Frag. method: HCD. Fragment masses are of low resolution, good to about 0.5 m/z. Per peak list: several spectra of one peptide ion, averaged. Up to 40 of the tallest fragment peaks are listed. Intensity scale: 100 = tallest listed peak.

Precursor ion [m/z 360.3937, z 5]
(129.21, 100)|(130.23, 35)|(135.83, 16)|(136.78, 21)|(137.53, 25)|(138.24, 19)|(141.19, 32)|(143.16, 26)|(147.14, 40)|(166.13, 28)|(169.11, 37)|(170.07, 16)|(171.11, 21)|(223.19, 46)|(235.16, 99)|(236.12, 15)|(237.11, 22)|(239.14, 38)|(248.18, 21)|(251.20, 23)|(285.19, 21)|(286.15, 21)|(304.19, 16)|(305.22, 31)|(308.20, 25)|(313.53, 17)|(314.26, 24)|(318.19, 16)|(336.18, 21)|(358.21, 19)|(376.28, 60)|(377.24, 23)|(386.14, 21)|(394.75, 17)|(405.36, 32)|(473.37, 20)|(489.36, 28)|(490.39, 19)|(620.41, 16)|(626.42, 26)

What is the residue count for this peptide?
The peptide has 17 residues.

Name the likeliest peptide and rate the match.
LGDPHTHFPAVHIAGTK
Estimated confidence: 0.99
Lower-ranked matches: nothing close

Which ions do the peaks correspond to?
129.21 [y1-H2O], 143.16 [a2], 147.14 [y1], 171.11 [b2], 248.18 [y2], 305.22 [y3], 358.21 [y4-H2O], 376.28 [y4], 489.36 [y5], 626.42 [y6]

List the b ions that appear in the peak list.
b2.

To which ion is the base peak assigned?
mz=129.21; ion=y1-H2O; description=the last residue (K), charge 1+ after loss of water

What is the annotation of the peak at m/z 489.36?
The ion at m/z 489.36 is y5, corresponding to the last 5 residues (IAGTK), charge 1+.